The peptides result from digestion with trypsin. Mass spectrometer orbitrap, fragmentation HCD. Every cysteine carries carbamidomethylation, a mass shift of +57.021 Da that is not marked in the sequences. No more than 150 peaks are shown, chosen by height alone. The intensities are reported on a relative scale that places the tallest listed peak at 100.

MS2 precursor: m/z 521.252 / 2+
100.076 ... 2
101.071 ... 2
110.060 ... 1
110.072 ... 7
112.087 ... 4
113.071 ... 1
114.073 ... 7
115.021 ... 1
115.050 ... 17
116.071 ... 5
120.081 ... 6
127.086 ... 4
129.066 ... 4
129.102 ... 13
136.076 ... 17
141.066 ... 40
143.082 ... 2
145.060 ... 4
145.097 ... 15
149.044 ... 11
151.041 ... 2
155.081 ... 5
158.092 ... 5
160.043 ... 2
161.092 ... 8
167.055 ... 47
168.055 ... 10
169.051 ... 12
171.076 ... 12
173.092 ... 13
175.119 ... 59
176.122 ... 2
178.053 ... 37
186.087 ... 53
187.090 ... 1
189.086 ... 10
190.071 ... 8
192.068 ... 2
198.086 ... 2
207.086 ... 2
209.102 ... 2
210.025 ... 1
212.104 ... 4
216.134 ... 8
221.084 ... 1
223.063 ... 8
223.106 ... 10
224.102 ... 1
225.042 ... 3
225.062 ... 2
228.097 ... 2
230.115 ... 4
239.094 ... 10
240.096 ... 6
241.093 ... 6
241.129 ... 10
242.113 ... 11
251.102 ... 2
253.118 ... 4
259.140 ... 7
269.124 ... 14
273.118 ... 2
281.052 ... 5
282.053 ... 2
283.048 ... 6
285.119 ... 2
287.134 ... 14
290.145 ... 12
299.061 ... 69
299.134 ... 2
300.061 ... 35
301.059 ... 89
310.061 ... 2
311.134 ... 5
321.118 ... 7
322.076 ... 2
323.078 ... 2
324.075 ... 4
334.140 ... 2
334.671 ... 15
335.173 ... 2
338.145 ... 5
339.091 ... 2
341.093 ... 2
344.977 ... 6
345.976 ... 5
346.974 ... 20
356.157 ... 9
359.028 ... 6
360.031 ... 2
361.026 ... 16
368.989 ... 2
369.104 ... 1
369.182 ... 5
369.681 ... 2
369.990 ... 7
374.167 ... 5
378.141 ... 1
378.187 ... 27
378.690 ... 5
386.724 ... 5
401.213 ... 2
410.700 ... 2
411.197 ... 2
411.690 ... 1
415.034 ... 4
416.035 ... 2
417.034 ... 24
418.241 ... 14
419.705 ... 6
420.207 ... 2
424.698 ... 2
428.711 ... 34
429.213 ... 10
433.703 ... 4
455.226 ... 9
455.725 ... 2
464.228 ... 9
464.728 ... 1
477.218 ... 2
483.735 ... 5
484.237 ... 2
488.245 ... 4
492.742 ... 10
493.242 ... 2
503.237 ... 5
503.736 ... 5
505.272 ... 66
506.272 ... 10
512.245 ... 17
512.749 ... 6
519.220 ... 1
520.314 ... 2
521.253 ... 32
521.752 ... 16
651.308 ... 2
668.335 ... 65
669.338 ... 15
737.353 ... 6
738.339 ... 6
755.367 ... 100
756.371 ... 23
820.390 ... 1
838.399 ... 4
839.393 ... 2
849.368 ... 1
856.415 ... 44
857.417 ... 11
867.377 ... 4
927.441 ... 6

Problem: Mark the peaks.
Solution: 175.119 y1 +R; 290.145 y2 +D; 418.241 y3 +K; 505.272 y4 +S; 668.335 y5 +Y; 334.671 y5²⁺; 755.367 y6 +S; 378.187 y6²⁺; 856.415 y7 +T; 428.711 y7²⁺; 464.228 y8²⁺ +A; 492.742 y9²⁺ +G; 115.050 b2 +GG; 186.087 b3 +A; 287.134 b4 +T; 374.167 b5 +S; 867.377 b9; 273.118 y2-NH3; 401.213 y3-NH3; 488.245 y4-NH3; 651.308 y5-NH3; 737.353 y6-H2O; 738.339 y6-NH3; 369.182 y6-H2O²⁺; 838.399 y7-H2O; 419.705 y7-H2O²⁺; 455.226 y8-H2O²⁺; 483.735 y9-H2O²⁺; 269.124 b4-H2O; 356.157 b5-H2O; 519.220 b6-H2O; 849.368 b9-H2O; 158.092 a3; 259.140 a4; 839.393 a9; 512.245 precursor-H2O²⁺; 521.253 precursor²⁺; 101.071 int(GA-CO); 129.066 int(GA); 145.097 int(AT-CO); 155.081 int(AT-H2O); 161.092 int(TS-CO); 171.076 int(TS-H2O); 173.092 int(AT); 189.086 int(TS); 212.104 int(GAT-H2O); 216.134 int(SK); 223.106 int(SY-CO); 230.115 int(GAT); 251.102 int(SY); 112.087 imm. R-NH3; 136.076 imm. Y; 176.122 y1 13C; 187.090 b3 13C; 335.173 y5²⁺ 13C; 369.681 y6-H2O²⁺ 13C; 378.690 y6²⁺ 13C; 420.207 y7-H2O²⁺ 13C; 429.213 y7²⁺ 13C; 455.725 y8-H2O²⁺ 13C; 464.728 y8²⁺ 13C; 484.237 y9-H2O²⁺ 13C; 493.242 y9²⁺ 13C; 506.272 y4 13C; 512.749 precursor-H2O²⁺ 13C; 521.752 precursor²⁺ 13C; 669.338 y5 13C; 756.371 y6 13C; 857.417 y7 13C

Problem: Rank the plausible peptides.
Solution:
1) GGATSYSKDR: 99%